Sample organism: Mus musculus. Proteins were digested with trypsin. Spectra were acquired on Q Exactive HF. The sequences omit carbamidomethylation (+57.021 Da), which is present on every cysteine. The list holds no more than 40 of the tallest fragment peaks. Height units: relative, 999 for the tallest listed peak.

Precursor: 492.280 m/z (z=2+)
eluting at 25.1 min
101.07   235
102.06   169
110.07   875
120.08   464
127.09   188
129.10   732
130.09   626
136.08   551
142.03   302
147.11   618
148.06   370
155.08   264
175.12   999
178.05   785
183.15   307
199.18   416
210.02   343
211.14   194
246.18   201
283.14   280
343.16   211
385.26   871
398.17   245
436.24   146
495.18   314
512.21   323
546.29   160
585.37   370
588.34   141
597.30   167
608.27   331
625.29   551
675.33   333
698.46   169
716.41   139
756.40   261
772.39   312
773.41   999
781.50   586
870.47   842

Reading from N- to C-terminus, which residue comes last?
The residue is lysine (K).

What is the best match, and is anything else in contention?
LPGQDNLVK - 99%

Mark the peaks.
- y7+, 773.41
- y8+, 870.47
- y1-H2O+, 129.10
- y1-NH3+, 130.09
- y1+, 147.11
- b6+, 625.29
- b6-NH3+, 608.27
- internal PGQDN, 512.21
- a2+, 183.15
- internal PGQ, 283.14
- y7-NH3+, 756.40
- internal PGQD, 398.17
- immonium Q, 101.07
- internal DNL, 343.16
- y2+, 246.18
- b2+, 211.14
- a6+, 597.30
- y5+, 588.34

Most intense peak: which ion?
The ion y7+ accounts for m/z 773.41: the last 7 residues (GQDNLVK), charge 1+.